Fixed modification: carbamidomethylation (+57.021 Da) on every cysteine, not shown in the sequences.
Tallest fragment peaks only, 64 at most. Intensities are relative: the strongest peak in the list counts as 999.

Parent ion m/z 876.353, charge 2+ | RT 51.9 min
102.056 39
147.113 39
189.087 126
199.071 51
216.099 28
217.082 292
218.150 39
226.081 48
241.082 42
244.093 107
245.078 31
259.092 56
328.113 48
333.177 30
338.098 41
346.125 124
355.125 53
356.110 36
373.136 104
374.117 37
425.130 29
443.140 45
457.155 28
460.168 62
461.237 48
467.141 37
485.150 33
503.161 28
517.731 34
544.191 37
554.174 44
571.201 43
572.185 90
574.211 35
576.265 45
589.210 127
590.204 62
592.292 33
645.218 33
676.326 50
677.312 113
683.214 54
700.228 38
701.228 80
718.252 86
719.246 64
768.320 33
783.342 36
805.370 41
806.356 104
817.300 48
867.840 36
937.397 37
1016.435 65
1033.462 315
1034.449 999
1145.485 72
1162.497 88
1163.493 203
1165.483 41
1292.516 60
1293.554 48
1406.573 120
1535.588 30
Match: SEENEEPMETDQN(deam)AK
Assignment confidence: fairly confident, 90%
Runners-up: SEENEEPMETDQ(deam)NAK [doubtful, 10%]
The fragments leave the site open.
Chemical formula: C68H106N18O34S
Theoretical neutral mass: 1750.6840 Da
Explained intensity: 72%
Cleavages seen: 13 of 14
Source protein: Heat shock 70 kDa protein 4 (HSPA4, P34932)
Species: Homo sapiens
Neutral mass: 1750.691 Da
Peak labels for the leading candidate: 147.113 [y1], 218.150 [y2], 333.177 [y3], 461.237 [y4], 576.265 [y5], 677.312 [y6], 806.356 [y7], 937.397 [y8], 1034.449 [y9], 517.731 [y9++], 1163.493 [y10], 1406.573 [y12], 768.320 [y13++], 217.082 [b2], 346.125 [b3], 460.168 [b4], 589.210 [b5], 718.252 [b6], 1016.435 [y9-H2O], 1145.485 [y10-H2O], 199.071 [b2-H2O], 328.113 [b3-H2O], 443.140 [b4-NH3], 571.201 [b5-H2O], 572.185 [b5-NH3], 701.228 [b6-NH3], 189.087 [a2], 867.840 [precursor-NH3++], 216.099 [internal EN-CO], 226.081 [internal EN-H2O], 241.082 [internal EE-H2O], 244.093 [internal EN], 259.092 [internal EE], 355.125 [internal EEN-H2O], 373.136 [internal EEN], 102.056 [imm E]

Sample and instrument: Organism(s): Homo sapiens. Sample details: material: prostate tissue, FFPE radical prostatectomy; extract: whole cell protein extract, FASP digest; method: super-SILAC spike-in, SAX fractionation, Q Exactive. Peptides were generated by digestion with trypsin. Fragmentation | HCD.